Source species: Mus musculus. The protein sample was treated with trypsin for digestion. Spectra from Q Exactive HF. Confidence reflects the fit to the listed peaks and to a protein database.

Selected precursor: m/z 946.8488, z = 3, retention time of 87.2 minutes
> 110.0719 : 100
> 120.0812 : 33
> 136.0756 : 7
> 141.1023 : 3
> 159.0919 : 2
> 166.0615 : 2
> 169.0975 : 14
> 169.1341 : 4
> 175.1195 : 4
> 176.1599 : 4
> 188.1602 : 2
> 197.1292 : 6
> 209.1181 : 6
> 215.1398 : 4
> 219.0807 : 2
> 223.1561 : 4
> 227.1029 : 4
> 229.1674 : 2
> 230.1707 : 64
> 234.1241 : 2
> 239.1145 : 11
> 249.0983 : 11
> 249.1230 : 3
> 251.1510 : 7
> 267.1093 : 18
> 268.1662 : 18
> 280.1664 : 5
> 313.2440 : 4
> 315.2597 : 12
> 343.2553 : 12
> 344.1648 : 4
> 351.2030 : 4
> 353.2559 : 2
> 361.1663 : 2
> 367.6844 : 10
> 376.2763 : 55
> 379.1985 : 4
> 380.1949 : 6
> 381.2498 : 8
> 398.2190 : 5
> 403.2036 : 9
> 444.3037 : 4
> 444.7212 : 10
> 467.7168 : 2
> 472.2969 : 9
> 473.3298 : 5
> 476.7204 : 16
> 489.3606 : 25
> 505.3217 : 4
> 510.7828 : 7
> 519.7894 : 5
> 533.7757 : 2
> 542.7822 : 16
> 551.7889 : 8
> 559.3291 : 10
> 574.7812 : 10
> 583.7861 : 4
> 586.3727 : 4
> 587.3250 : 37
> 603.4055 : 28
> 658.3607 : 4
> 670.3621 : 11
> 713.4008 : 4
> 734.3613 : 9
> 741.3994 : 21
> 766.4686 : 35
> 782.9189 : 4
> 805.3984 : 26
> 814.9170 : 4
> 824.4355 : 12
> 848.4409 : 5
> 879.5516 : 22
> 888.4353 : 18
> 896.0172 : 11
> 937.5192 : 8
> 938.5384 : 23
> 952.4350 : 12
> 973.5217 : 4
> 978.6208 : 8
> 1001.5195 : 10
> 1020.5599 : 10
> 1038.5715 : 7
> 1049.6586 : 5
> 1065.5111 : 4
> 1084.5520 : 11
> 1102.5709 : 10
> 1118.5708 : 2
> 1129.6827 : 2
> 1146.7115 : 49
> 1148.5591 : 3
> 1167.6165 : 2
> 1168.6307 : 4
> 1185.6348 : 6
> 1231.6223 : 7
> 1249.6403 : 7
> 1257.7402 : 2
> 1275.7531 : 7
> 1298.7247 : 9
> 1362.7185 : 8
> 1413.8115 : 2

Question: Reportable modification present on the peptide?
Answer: Yes, this peptide has a TMT 6/10/11-plex tag on the N-terminus, oxidation on M4, oxidation on M6 and a TMT 6/10/11-plex tag on K20.

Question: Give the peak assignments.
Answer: 376.28 is y1; 489.36 is y2; 603.41 is y3; 766.47 is y4; 879.55 is y5; 978.62 is y6; 1049.66 is y7; 1146.71 is y8; 1275.75 is y9; 343.26 is b1; 472.30 is b2; 587.33 is b3; 734.36 is b4; 805.40 is b5; 952.44 is b6; 1065.51 is b7; 1118.57 is b17 2+; 586.37 is y3-NH3; 1129.68 is y8-NH3; 1257.74 is y9-H2O; 670.36 is b4-CH4SO; 741.40 is b5-CH4SO; 888.44 is b6-CH4SO; 1001.52 is b7-CH4SO; 1102.57 is b8-CH4SO; 1148.56 is b8-H2O; 1249.64 is b9-CH4SO; 1362.72 is b10-CH4SO; 315.26 is a1; 444.30 is a2; 559.33 is a3; 141.10 is PA-CO internal; 169.10 is PA internal; 197.13 is LT-H2O internal; 215.14 is LT internal; 219.08 is M[Oxidation]A internal; 223.16 is LH-CO internal; 227.10 is EP internal; 239.11 is HE-CO internal; 249.10 is HE-H2O internal; 249.12 is TF internal; 251.15 is LH internal; 267.11 is HE internal; 268.17 is PAV internal; 380.19 is LHE internal; 381.25 is PAVL internal; 398.22 is FLH internal; 658.36 is PAVLYN internal; 110.07 is imm(H); 120.08 is imm(F); 136.08 is imm(Y); 230.17 is cleaved tag

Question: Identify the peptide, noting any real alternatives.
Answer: {"[TMT6plex]-IEDM[Oxidation]AM[Oxidation]LTFLHEPAVLYNLK[TMT6plex]": "99%"}

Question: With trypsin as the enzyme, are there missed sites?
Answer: Missed sites: 0.